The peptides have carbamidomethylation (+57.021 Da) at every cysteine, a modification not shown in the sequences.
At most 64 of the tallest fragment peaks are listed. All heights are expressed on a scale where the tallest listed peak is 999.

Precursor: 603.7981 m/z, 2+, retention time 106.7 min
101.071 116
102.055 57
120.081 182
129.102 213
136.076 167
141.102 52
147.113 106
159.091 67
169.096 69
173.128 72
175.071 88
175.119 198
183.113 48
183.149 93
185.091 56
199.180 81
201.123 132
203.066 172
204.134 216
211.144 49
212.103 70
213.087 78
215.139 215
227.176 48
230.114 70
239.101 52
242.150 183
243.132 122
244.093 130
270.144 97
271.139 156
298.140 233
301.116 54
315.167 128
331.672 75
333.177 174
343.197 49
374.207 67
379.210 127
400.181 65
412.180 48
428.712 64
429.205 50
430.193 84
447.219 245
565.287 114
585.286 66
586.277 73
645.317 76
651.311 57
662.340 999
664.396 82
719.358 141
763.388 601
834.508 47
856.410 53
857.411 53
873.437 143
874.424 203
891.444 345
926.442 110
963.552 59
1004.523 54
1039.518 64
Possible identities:
1. DSLQTPWGFR | almost certain
Calculated mass: 1205.5829 Da
Error: -1.1 ppm
Matched intensity: 53%
Backbone bonds with an ion: 7 of 9
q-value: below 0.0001
Precursor neutral mass: 1205.582 Da
What each peak is: 175.12: y1+; 379.21: y3+; 565.29: y4+; 662.34: y5+; 331.67: y5++; 763.39: y6+; 891.44: y7+; 1004.52: y8+; 203.07: b2+; 645.32: y5-NH3+; 873.44: y7-H2O+; 874.42: y7-NH3+; 298.14: b3-H2O+; 175.07: a2+; 173.13: internal SL-CO; 183.11: internal SL-H2O; 201.12: internal SL; 212.10: internal QT-H2O; 230.11: internal QT; 242.15: internal LQ; 343.20: internal LQT; 101.07: imm(Q); 120.08: imm(F); 159.09: imm(W)

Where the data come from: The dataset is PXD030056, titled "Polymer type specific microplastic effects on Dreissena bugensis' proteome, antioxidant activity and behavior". Derived from Dreissena rostriformis bugensis. The sample: material: digestive gland. For digestion, trypsin was used. Instrument of acquisition: Q Exactive HF-X.